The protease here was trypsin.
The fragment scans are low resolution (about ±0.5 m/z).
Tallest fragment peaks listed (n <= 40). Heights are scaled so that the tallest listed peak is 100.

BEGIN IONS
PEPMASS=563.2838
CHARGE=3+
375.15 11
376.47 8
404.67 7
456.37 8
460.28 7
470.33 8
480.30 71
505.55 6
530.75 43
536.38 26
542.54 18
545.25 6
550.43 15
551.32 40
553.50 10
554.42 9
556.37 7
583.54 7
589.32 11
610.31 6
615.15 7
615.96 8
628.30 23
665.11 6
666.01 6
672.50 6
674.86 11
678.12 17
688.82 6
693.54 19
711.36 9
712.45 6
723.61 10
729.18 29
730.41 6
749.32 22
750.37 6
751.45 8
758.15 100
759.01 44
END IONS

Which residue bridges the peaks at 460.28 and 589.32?
gap=129.04; residue=glutamate (E); residue mass=129.04

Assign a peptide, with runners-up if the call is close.
LQLDGTTPIC(cam)EDIGR
Estimated probability: 99%
Other possibilities: n/a

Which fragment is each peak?
460.28 = y4; 589.32 = y5; 749.32 = y6; 375.15 = y6^2; 480.30 = y8^2; 530.75 = y9^2; 628.30 = b6; 550.43 = b10^2; 672.50 = b12^2; 711.36 = b7-H2O; 750.37 = y6 M+1

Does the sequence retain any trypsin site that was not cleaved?
Missed cleavages: none.

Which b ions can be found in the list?
b6, b10 and b12.